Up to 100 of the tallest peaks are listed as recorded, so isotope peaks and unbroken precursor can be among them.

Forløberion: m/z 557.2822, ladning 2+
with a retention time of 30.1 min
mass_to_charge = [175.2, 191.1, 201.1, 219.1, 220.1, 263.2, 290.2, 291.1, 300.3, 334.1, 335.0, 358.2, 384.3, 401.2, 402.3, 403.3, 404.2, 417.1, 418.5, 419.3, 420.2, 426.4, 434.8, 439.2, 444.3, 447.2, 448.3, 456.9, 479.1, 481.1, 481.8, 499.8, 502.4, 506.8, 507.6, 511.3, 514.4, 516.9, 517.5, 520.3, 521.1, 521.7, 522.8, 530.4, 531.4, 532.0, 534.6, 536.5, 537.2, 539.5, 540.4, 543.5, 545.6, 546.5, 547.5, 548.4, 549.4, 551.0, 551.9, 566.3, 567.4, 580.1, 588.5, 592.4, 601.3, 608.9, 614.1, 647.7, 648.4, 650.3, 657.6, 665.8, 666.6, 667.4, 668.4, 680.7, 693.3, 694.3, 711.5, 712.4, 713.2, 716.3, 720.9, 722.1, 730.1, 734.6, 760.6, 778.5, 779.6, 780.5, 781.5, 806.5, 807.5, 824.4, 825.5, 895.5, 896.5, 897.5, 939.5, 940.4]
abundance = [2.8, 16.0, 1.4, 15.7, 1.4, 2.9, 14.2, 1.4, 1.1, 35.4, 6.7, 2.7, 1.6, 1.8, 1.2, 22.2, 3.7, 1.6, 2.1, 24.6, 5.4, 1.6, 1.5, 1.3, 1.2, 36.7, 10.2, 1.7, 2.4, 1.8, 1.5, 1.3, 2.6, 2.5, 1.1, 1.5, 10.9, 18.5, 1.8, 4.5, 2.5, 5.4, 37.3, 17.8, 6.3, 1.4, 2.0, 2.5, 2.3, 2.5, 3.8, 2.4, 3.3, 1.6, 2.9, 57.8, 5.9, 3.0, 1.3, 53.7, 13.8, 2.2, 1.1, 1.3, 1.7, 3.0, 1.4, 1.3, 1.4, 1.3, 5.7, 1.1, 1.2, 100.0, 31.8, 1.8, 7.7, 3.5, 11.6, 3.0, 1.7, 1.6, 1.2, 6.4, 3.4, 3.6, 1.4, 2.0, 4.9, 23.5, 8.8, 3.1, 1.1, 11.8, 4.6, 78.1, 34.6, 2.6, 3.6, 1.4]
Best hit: AFDITYLDR
Confidence: 0.99
Theoretical neutral mass: 1112.5502 Da; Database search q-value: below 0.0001; Protein's organism: Eubacterium limosum; Precursor neutral mass: 1112.550 Da
Fragment annotation: y1 = 175.2 | a2 = 191.1 | b2 = 219.1 | y2 = 290.2 | b3 = 334.1 | y3 = 403.3 | y3 iso1 = 404.2 | a4 = 419.3 | b4 = 447.2 | b4 iso1 = 448.3 | a5 = 520.3 | y8^2 = 521.7 | b5-H2O = 530.4 | b5-H2O iso1 = 531.4 | parent-H2O^2 = 548.4 | y4 = 566.3 | y4 iso1 = 567.4 | y5 = 667.4 | y5 iso1 = 668.4 | b6-H2O = 693.3 | b6-H2O iso1 = 694.3 | b6 = 711.5 | b6 iso1 = 712.4 | y6 = 780.5 | y6 iso1 = 781.5 | b7-H2O = 806.5 | b7-H2O iso1 = 807.5 | b7 = 824.4 | b7 iso1 = 825.5 | y7 = 895.5 | y7 iso1 = 896.5 | b8 = 939.5 | b8 iso1 = 940.4

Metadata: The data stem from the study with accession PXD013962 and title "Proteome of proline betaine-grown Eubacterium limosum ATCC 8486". Organism: Eubacterium limosum. Recorded for this sample: strain: ATCC 8486; material: cells; medium: defined medium with 50 mM proline betaine; treatment: growth substrate proline betaine. Digestion protease: trypsin. Spectrometer: Orbitrap Fusion. Low-resolution MS/MS; allow 0.5 m/z on fragment masses.